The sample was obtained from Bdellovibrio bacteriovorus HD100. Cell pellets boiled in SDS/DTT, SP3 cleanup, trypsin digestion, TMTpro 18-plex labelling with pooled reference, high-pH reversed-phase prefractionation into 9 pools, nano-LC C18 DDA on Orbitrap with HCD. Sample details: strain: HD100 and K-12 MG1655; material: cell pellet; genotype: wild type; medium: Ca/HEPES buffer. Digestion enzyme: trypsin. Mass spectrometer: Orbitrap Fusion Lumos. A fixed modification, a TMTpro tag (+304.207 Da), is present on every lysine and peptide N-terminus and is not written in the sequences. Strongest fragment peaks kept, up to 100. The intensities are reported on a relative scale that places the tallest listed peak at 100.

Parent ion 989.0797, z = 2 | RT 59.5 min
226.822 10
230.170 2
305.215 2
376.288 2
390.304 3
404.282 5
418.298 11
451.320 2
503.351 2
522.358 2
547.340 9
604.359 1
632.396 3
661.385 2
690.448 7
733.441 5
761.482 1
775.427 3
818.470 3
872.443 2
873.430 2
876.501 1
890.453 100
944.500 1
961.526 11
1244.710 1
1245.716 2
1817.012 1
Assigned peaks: 451.320 [y1], 522.358 [y2], 690.448 [y4], 761.482 [y5], 1244.710 [y10], 404.282 [b1], 503.351 [b2], 632.396 [b3], 733.441 [b4], 376.288 [a1], 305.215 [cleaved tag], 1245.716 [y10+i]
Call: VVETPVEASAPAAK (0.99)
Molecular formula: C76[13C]14H151N17[15N]4O27
Calculated monoisotopic mass: 1976.1439 Da
Precursor error: +0.5 ppm
Backbone bonds with an ion: 8 of 13
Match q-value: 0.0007
Protein match: histidine kinase (cheA, Q6MHS1)
Position in protein: 218-231